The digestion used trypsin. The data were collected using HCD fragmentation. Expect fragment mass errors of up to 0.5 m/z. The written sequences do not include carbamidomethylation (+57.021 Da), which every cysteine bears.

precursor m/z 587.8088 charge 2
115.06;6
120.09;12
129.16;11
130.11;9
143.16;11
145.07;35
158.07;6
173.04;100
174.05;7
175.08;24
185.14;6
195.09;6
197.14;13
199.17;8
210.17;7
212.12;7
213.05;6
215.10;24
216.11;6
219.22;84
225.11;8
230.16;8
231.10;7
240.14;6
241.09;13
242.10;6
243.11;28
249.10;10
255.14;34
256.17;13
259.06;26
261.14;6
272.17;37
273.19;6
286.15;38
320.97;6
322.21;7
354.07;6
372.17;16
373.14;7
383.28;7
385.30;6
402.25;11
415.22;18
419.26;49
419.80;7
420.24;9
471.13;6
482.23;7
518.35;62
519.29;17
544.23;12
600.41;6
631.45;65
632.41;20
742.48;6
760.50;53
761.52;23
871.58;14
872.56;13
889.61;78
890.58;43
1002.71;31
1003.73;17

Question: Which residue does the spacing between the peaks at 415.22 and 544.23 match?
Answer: The gap is 129.01, which matches glutamate (E), residue mass 129.04.

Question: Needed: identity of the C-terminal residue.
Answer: Arginine (R)

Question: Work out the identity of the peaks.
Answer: 175.08 -> y1; 272.17 -> y2; 419.26 -> y3; 518.35 -> y4; 631.45 -> y5; 760.50 -> y6; 889.61 -> y7; 1002.71 -> y8; 173.04 -> b1; 286.15 -> b2; 415.22 -> b3; 544.23 -> b4; 158.07 -> y1-NH3; 255.14 -> y2-NH3; 402.25 -> y3-NH3; 742.48 -> y6-H2O; 871.58 -> y7-H2O; 145.07 -> a1; 120.09 -> imm F; 519.29 -> y4 iso1; 632.41 -> y5 iso1; 761.52 -> y6 iso1; 890.58 -> y7 iso1; 1003.73 -> y8 iso1

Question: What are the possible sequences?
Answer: (carb)-EIEEIVFPR
P(correct): 90%

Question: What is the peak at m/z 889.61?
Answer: The ion y7 gives the peak at m/z 889.61; it corresponds to the last 7 residues (EEIVFPR), charge 1+.

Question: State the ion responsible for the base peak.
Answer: The peak at m/z 173.04 is b1: the first residue (E), charge 1+.

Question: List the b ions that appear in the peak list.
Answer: b1, b2, b3 and b4.